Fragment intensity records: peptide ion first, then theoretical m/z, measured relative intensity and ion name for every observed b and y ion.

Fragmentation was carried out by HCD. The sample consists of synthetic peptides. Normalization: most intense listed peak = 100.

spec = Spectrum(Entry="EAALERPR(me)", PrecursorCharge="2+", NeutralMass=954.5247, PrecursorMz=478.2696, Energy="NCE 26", mz_array=np.array([189.135, 201.087, 272.124, 286.187, 342.711, 378.230, 385.208, 413.748, 442.288, 514.251, 571.331, 670.352, 684.415, 755.452, 767.405]), intensity_array=np.array([13.00, 15.00, 18.99, 23.00, 5.00, 22.00, 5.00, 100.00, 25.00, 8.00, 10.00, 17.00, 6.00, 8.00, 9.00]), ann=["y1", "b2", "b3", "y2", "y5++", "y6++", "b4", "y7++", "y3", "b5", "y4", "b6", "y5", "y6", "b7"])

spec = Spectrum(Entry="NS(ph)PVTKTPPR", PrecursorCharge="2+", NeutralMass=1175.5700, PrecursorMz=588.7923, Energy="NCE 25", mz_array=np.array([175.119, 272.172, 282.049, 350.211, 369.224, 448.272, 470.272, 478.170, 598.367, 699.415, 707.312, 798.483, 808.360, 895.536]), intensity_array=np.array([6.00, 2.00, 12.00, 2.00, 46.00, 100.00, 25.00, 8.00, 14.00, 24.00, 5.00, 4.00, 18.99, 15.00]), ann=["y1", "y2", "b2", "y6++", "y3", "y8++", "y4", "b4", "y5", "y6", "b6", "y7", "b7", "y8"])

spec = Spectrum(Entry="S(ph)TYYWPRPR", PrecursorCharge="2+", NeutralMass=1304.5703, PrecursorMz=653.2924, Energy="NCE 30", mz_array=np.array([175.119, 263.166, 272.172, 356.206, 428.273, 432.117, 437.738, 519.269, 525.326, 569.793, 711.405, 874.468]), intensity_array=np.array([12.00, 15.00, 22.00, 49.00, 7.00, 16.00, 37.01, 42.99, 64.01, 100.00, 27.00, 18.99]), ann=["y1", "y4++", "y2", "y5++", "y3", "b3", "y6++", "y7++", "y4", "y8++", "y5", "y6"])

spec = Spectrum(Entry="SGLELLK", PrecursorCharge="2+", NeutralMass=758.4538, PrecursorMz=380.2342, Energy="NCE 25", mz_array=np.array([145.061, 147.113, 258.145, 260.197, 308.207, 336.718, 373.281, 387.187, 500.271, 502.324, 613.356, 615.408, 672.429]), intensity_array=np.array([72.02, 56.01, 22.00, 40.99, 33.01, 4.00, 45.00, 15.00, 10.00, 100.00, 2.00, 81.98, 85.99]), ann=["b2", "y1", "b3", "y2", "y5++", "y6++", "y3", "b4", "b5", "y4", "b6", "y5", "y6"])